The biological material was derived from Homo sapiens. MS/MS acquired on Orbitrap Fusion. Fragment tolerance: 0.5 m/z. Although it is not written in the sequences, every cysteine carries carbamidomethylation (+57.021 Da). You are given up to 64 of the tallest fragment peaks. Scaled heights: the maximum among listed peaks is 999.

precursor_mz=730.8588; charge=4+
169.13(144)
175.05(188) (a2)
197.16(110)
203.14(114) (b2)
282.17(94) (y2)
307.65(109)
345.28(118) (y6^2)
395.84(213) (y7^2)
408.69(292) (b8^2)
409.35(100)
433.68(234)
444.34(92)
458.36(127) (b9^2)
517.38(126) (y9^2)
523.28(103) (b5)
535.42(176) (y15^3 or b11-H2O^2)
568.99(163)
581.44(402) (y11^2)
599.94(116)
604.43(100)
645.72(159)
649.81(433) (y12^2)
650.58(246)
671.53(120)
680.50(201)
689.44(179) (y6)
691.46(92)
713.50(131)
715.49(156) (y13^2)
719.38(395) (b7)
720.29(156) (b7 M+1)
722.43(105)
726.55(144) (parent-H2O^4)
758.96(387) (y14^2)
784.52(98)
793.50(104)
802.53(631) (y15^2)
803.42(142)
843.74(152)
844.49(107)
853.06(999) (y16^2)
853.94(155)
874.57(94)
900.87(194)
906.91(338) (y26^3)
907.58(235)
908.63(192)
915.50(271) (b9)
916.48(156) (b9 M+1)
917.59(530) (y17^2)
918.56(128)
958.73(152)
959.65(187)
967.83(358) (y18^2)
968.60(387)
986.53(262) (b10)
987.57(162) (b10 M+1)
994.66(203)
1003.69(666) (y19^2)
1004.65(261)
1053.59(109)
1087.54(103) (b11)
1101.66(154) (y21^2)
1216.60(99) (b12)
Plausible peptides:
#1 DSPGR(+10.01)PVPVATETSSMHGANETPSGR(+10.01)PR(+10.01) 0.99
PTMs: a heavy SILAC label on R5, a heavy SILAC label on R26 and a heavy SILAC label on R28
Share of listed intensity explained: 62%
Source protein: Transforming acidic coiled-coil-containing protein 3 (TACC3, Q9Y6A5)
Protein positions: 569-596
Taxon: Homo sapiens
Order taken from the database: D1-S2, P3-R5, P6-V7, G18-A19, N20-E21, P23-R26, P27-R28